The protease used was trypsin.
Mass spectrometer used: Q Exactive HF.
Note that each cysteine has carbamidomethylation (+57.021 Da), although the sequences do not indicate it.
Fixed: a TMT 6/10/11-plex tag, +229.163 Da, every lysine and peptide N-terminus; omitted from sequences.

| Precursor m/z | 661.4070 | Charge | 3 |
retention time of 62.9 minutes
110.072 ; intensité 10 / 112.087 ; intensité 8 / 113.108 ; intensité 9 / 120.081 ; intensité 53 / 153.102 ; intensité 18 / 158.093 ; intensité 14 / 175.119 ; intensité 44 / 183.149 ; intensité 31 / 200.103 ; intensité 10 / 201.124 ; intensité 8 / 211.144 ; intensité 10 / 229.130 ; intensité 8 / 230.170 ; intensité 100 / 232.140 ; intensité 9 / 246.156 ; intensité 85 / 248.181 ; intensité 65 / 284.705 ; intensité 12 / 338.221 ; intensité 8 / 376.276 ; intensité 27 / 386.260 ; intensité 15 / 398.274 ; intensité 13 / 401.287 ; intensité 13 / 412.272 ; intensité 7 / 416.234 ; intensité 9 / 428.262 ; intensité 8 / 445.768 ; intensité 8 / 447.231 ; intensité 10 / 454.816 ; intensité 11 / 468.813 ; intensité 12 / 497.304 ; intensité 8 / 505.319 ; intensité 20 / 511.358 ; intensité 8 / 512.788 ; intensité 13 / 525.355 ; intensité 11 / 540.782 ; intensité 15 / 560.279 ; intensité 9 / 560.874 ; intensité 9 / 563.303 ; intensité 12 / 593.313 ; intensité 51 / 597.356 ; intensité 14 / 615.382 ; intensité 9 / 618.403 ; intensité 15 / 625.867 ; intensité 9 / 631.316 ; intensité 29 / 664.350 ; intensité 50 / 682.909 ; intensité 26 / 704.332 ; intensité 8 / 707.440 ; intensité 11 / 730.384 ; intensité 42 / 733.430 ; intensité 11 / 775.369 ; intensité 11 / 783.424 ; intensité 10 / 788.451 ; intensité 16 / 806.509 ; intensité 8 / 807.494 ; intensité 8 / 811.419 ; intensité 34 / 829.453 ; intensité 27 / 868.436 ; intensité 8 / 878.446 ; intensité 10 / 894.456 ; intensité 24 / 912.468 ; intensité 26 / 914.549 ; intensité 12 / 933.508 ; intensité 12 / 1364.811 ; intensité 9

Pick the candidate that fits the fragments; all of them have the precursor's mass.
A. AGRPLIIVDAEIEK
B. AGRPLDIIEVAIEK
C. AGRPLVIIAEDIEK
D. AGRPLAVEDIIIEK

Choose C, AGRPLVIIAEDIEK. How many b and y ions does each candidate match? 7 for A, 5 for B, 11 for C and 5 for D.

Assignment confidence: 0.99
Peak identities: 112.087 imm R-17; 230.170 cleaved tag; 376.276 y(1); 412.272 b(6)^2; 468.813 b(7)^2; 497.304 b(3)-17; 505.319 y(2); 525.355 b(8)^2; 560.874 b(9)^2; 618.403 y(3); 682.909 b(11)^2; 707.440 b(5)-17; 733.430 y(4); 806.509 b(6)-17; 933.508 y(6); 1364.811 b(11)